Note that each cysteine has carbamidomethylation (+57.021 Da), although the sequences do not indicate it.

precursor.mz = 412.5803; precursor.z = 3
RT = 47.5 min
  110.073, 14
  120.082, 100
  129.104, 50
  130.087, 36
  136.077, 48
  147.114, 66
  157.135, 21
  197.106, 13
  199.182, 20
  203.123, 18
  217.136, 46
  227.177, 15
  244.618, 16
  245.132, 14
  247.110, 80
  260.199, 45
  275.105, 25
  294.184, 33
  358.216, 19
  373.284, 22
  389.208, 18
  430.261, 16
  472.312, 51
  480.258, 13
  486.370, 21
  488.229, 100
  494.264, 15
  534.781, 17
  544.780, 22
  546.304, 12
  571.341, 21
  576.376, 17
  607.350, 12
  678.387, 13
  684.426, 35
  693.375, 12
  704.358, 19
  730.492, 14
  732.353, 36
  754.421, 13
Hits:
1. EYGRPFLIIK (99%)
Theoretical neutral mass: 1234.7074 Da
Intensity explained: 64%
Organism: Homo sapiens
Measured neutral mass: 1234.719 Da
Order taken from the database: E1-Y2, G3-R4, P5-F6
Identified fragments:
* 488.229 = b4-H2O+
* 120.082 = imm(F)
* 147.114 = y1+
* 472.312 = y8++
* 129.104 = y1-H2O+
* 136.077 = imm(Y)
* 217.136 = internal PF-CO
* 260.199 = y2+
* 130.087 = y1-NH3+
* 732.353 = b6-H2O+
* 275.105 = b2-H2O+
* 373.284 = y3+
* 486.370 = y4+
* 199.182 = internal LI-CO
* 358.216 = internal PFL
* 244.618 = b4-H2O++
* 227.177 = internal LI
* 730.492 = y6+
* 245.132 = internal PF
* 480.258 = b8-NH3++

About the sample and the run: The specimen is from Homo sapiens. The fragments were produced by HCD.